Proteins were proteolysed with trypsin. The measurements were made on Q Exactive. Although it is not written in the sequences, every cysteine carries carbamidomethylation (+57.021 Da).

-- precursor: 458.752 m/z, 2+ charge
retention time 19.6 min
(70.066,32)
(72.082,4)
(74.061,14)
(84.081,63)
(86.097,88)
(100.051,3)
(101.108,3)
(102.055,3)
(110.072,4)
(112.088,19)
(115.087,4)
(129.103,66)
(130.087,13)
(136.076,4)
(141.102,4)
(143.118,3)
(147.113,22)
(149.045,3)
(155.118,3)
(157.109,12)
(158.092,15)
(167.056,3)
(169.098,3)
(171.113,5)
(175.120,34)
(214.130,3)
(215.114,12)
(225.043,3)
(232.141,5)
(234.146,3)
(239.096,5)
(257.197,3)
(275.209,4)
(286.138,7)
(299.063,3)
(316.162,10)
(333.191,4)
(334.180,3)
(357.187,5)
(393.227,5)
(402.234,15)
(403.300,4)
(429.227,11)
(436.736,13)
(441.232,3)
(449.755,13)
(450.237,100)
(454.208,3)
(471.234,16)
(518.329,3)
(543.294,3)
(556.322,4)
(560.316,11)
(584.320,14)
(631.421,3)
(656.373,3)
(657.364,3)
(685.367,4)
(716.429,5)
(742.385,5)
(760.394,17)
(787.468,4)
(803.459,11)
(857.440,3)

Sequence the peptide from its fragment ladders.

The neutral mass is 915.489 Da for the 2+ precursor at m/z 458.752.

From the C-terminus, the y series, with water plus one proton (19.018) as its origin:
y1 175.120: +156.102 = R
y2 232.141: +57.021 = G
y3 333.191: +101.050 = T
y5 560.316: +227.125 = possibly A + R, or L/I + N, or Q + V (order not shown)
y7 760.394: +200.078 = possibly A + E (order not shown)
End of the y ladder to MH+: 156.10 = R

The b-ion series, read from the N-terminus, with a start of 1.007 (one proton):
b(n) 357.187: +356.180 = an unresolved gap
b(n) 471.234: +114.047 = N
b(n) 584.320: +113.086 = L/I
b(n) 685.367: +101.047 = T
b(n) 742.385: +57.018 = G
End of the b ladder to MH+ - H2O: 156.10 = R

Result: R(200.078 Da)NLTGR, incomplete where a mass is shown. Each L may be isoleucine.

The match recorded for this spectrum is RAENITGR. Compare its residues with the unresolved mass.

AE weighs 200.080, for the gap of 200.078.
Its calculated mass is 915.489 Da, and the precursor gives 915.489.

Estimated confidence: secure, 99%
Peak assignments: 74.061 -> T immonium, 86.097 -> L/I immonium, 102.055 -> E immonium, 112.088 -> R-NH3 immonium, 157.109 -> y1-H2O, 158.092 -> y1-NH3, 175.120 -> y1, 214.130 -> y2-H2O, 215.114 -> y2-NH3, 232.141 -> y2, 316.162 -> y3-NH3, 333.191 -> y3, 334.180 -> b6-H2O^2+, 357.187 -> b3, 450.237 -> prec-NH3^2+, 454.208 -> b4-NH3, 471.234 -> b4, 543.294 -> y5-NH3, 556.322 -> a5, 560.316 -> y5, 584.320 -> b5, 685.367 -> b6, 742.385 -> b7, 760.394 -> y7